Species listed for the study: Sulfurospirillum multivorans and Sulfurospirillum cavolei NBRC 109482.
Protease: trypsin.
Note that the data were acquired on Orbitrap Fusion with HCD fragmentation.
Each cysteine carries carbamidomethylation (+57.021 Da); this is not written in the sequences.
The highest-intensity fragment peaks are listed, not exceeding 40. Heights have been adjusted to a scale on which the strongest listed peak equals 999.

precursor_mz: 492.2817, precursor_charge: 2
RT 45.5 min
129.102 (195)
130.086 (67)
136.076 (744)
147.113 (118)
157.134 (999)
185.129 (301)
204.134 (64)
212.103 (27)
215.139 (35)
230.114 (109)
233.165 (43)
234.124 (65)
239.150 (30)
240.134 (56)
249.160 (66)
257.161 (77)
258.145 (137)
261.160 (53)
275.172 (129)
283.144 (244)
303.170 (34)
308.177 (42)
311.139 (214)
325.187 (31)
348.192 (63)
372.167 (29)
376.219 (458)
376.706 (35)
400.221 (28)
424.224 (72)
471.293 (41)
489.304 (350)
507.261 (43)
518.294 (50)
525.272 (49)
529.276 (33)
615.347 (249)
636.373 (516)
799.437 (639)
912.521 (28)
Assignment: ALYFITQK
Match probability: 99%
Alternatives: none
Modifications: none
Elemental formula: C48H74N10O12
Theoretical neutral mass: 982.5488 Da
Precursor error: +0.1 ppm
Bond coverage: 7 of 7
Observed mass: 982.549 Da
Ion assignments:
129.102 (195) = y1-H2O
130.086 (67) = y1-NH3
136.076 (744) = imm(Y)
147.113 (118) = y1
157.134 (999) = a2
185.129 (301) = b2
204.134 (64) = ?
212.103 (27) = int TQ-H2O
215.139 (35) = int IT
230.114 (109) = int TQ
233.165 (43) = int FI-CO
234.124 (65) = ?
239.150 (30) = ?
240.134 (56) = ?
249.160 (66) = ?
257.161 (77) = y2-H2O
258.145 (137) = y2-NH3
261.160 (53) = int FI
275.172 (129) = y2
283.144 (244) = int YF-CO
303.170 (34) = ?
308.177 (42) = ?
311.139 (214) = int YF
325.187 (31) = ?
348.192 (63) = b3
372.167 (29) = ?
376.219 (458) = y3
376.706 (35) = ?
400.221 (28) = y6^2
424.224 (72) = int LYF
471.293 (41) = y4-H2O
489.304 (350) = y4
507.261 (43) = ?
518.294 (50) = ?
525.272 (49) = int YFIT
529.276 (33) = ?
615.347 (249) = ?
636.373 (516) = y5
799.437 (639) = y6
912.521 (28) = y7